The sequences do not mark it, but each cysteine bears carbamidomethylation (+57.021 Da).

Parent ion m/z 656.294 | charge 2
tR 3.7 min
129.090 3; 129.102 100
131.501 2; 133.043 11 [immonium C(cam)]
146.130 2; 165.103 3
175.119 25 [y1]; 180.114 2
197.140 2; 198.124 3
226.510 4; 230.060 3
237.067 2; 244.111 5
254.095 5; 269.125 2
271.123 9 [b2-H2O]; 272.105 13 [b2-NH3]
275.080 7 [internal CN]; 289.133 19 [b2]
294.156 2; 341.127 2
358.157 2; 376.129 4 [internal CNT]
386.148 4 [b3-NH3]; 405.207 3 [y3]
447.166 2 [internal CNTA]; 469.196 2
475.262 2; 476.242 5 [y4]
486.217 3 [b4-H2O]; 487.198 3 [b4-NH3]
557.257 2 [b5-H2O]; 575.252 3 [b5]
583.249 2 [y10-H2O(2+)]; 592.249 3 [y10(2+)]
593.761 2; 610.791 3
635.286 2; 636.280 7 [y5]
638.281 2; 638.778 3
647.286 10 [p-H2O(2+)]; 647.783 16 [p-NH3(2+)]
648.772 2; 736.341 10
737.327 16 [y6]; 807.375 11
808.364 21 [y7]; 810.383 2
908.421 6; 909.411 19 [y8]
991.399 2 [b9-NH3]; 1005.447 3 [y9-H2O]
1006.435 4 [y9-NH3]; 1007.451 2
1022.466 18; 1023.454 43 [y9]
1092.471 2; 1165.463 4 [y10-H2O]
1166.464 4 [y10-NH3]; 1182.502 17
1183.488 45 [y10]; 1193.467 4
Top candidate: KCNTATCATQ[Deamidated]R
Confidence: secure
Mods: deamidation on Q10; Matched intensity: 57%; Bond coverage: 9 of 10; Protein match: Islet amyloid polypeptide (IAPP, P10997); Location: 34-44; Species: Homo sapiens; Precursor neutral mass: 1310.573 Da; Order taken from the database: T9-Q10

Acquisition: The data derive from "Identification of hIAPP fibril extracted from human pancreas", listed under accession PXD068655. Species: Homo sapiens. The sample: material: pancreas, extracted amyloid fibrils; extract: HFIP-treated fibrils, SDS-PAGE gel band at hIAPP size, in-gel tryptic digest. Proteins were digested with trypsin. Instrument and fragmentation method: Q Exactive, HCD.